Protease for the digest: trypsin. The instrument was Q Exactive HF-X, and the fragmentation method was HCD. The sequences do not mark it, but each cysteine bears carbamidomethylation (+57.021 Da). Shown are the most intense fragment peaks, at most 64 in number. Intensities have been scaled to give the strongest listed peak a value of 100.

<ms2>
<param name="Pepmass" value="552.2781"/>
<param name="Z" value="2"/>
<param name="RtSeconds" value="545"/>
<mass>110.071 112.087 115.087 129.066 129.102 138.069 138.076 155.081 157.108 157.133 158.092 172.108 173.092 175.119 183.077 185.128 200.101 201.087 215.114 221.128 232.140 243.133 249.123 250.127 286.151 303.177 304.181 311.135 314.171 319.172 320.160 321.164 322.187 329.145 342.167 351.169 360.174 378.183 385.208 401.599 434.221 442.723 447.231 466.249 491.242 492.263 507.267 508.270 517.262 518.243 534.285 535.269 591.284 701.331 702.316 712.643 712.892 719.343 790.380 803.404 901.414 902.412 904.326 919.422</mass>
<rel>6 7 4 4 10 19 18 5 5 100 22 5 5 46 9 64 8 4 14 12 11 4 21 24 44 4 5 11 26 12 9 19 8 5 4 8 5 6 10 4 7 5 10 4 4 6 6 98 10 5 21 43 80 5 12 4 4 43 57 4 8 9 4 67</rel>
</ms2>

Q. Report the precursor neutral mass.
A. Take the m/z, subtract 1.00728, multiply what remains by 2, and you get 1102.542 Da.

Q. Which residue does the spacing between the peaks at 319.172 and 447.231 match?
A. The step is 128.059; glutamine (Q) has residue mass 128.059 and matches it.

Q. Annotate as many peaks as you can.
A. 175.119 y1 +R | 232.140 y2 +G | 319.172 y3 +S | 447.231 y4 +Q | 591.284 y6 +GS | 719.343 y7 +Q | 360.174 y7^2+ | 790.380 y8 +A | 919.422 y9 +E | 185.128 b2 +AI | 314.171 b3 +E | 385.208 b4 +A | 157.108 y1-H2O | 158.092 y1-NH3 | 215.114 y2-NH3 | 701.331 y7-H2O | 702.316 y7-NH3 | 351.169 y7-H2O^2+ | 901.414 y9-H2O | 157.133 a2 | 172.108 int(AQ-CO) | 173.092 int(EA-CO) | 183.077 int(EA-H2O) | 200.101 int(AQ) | 201.087 int(EA) | 243.133 int(IE) | 311.135 int(EAQ-H2O) | 329.145 int(EAQ) | 112.087 immonium R-NH3 | 902.412 y9-H2O iso1

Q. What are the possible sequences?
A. AIEAQGSQSGR, probability 99%

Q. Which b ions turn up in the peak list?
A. b2, b3 and b4.

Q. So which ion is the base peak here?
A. m/z 157.133 is due to a2, that is, the first 2 residues (AI), charge 1+, minus CO.

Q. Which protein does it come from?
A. Peptidyl-prolyl cis-trans isomerase (A0A0F7SET7), residues 154 to 164.

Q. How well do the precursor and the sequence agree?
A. The mass error is +4.5 ppm, as the calculated m/z is 552.2756.